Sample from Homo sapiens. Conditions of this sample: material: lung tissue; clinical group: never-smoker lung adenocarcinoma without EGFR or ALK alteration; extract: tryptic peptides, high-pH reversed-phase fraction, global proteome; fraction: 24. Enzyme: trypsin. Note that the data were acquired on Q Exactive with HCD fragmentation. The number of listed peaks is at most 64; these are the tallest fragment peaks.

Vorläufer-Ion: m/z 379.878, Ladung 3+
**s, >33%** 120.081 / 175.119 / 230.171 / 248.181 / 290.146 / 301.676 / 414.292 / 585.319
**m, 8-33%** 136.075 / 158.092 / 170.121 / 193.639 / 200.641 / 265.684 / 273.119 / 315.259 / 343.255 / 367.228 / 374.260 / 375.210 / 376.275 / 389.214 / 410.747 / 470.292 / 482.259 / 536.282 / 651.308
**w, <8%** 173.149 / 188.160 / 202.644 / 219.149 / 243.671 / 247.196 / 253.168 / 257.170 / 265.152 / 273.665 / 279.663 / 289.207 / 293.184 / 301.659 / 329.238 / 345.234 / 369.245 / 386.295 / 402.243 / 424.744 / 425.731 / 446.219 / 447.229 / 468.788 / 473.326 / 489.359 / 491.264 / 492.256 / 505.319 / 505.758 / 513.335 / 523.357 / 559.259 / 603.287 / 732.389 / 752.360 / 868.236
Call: [TMT6plex]-RTDFVDR (confidence 0.99)
Mods: a TMT 6/10/11-plex tag on the N-terminus
Explained intensity: 54%
Backbone bonds with an ion: 6 of 6
Species: Homo sapiens
Measured neutral mass: 1136.612 Da
Stretches of unproven order: none
Labelled peaks: imm F 120.081 | y_1-NH3 158.092 | y_1 175.119 | b_1++ 193.639 | tag ion 230.171 | y_2-NH3 273.119 | y_2 290.146 | b_3++ 301.676 | b_4++ 375.210 | y_3 389.214 | b_5++ 424.744 | b_2-NH3 470.292 | b_6++ 482.259 | y_4 536.282 | b_3-NH3 585.319 | y_5 651.308 | b_4-NH3 732.389 | y_6 752.360